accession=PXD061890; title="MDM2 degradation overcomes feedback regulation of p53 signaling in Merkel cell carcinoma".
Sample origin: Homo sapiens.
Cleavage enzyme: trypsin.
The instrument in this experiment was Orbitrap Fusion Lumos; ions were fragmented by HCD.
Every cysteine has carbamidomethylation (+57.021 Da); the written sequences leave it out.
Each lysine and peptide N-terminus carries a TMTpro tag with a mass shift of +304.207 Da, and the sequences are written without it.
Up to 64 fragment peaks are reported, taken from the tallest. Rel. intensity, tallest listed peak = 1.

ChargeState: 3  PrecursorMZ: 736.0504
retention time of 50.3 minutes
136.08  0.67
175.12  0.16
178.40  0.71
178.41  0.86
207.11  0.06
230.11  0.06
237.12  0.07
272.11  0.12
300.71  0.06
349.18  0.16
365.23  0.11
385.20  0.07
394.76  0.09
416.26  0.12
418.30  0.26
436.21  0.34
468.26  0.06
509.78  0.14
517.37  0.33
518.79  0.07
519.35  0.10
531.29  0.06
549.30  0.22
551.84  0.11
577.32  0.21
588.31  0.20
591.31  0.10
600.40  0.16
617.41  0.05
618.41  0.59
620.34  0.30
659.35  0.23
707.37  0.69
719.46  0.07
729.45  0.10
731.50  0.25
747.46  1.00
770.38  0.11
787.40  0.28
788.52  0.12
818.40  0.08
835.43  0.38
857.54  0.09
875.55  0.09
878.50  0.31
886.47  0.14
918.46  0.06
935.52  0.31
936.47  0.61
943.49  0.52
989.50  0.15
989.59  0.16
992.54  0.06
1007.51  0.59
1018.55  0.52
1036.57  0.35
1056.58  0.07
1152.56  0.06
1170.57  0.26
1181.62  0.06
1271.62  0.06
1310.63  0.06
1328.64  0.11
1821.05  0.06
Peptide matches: {"LVTEMGTYATQSALSSSR": "firm"}
PTMs: only the fixed ones; Molecular formula: C87[13C]7H157N23[15N]2O33S; Mass error: +1.0 ppm; Matched intensity: 62%; Species: Homo sapiens; Order not shown by the fragments: none
Fragment assignments: 175.12 [y1], 349.18 [y3], 436.21 [y4], 549.30 [y5], 620.34 [y6], 707.37 [y7], 835.43 [y8], 936.47 [y9], 1007.51 [y10], 1170.57 [y11], 1271.62 [y12], 1328.64 [y13], 418.30 [b1], 517.37 [b2], 618.41 [b3], 747.46 [b4], 878.50 [b5], 935.52 [b6], 1036.57 [b7], 531.29 [y5-H2O], 818.40 [y8-NH3], 918.46 [y9-H2O], 989.50 [y10-H2O], 1152.56 [y11-H2O], 1310.63 [y13-H2O], 600.40 [b3-H2O], 729.45 [b4-H2O], 1018.55 [b7-H2O], 1181.62 [b8-H2O], 719.46 [a4], 230.11 [int TQ], 136.08 [imm Y]